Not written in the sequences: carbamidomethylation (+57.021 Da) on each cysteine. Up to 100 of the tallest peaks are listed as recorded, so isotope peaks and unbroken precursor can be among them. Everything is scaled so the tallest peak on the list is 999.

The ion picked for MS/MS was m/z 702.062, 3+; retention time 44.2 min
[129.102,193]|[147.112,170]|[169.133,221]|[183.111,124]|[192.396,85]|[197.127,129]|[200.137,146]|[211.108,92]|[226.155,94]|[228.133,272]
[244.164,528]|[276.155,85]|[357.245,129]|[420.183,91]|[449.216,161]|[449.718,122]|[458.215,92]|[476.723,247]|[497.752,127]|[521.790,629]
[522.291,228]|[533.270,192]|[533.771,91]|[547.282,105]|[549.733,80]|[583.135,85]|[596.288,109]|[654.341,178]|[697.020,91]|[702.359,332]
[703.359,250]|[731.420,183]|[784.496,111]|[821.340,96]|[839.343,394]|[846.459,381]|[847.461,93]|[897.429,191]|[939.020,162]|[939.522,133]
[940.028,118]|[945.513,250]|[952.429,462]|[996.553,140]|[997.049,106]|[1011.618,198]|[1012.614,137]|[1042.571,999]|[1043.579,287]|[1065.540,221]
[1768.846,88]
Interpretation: LNAGRPQCPVNLNTLVIPK
Estimated probability: 90%
Modifications: only the fixed ones
Matched intensity: 31%
Source protein: Protein pellino (peli-1, Q22967)
Taxon: Caenorhabditis elegans
Precursor neutral mass: 2103.164 Da
Order not fixed by the main ion series: L1-N2, A3-C8, N11-L12, N13-V16
Ion assignments:
y1 147.112
y2 244.164
y3 357.245
y7 784.496
y9 1011.618
y17(2+) 939.020
b2 228.133
b8 897.429
b8(2+) 449.216
b9(2+) 497.752
b10(2+) 547.282
y1-18 129.102
y2-18 226.155
b2-17 211.108
a2 200.137
b8(2+) M+1 449.718
y17(2+) M+1 939.522
y17(2+) M+2 940.028
y9 M+1 1012.614

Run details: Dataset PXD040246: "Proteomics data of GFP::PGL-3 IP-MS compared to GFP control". The sample derives from Caenorhabditis elegans. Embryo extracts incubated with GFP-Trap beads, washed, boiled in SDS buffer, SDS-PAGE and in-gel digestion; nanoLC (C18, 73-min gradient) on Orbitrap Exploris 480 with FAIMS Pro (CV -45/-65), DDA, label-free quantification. The sample: material: embryos; treatment: heat stress (26 °C); extract: GFP-Trap immunoprecipitation. The peptides come from proteins digested with trypsin. Instrument = Orbitrap Exploris 480; fragmentation = HCD.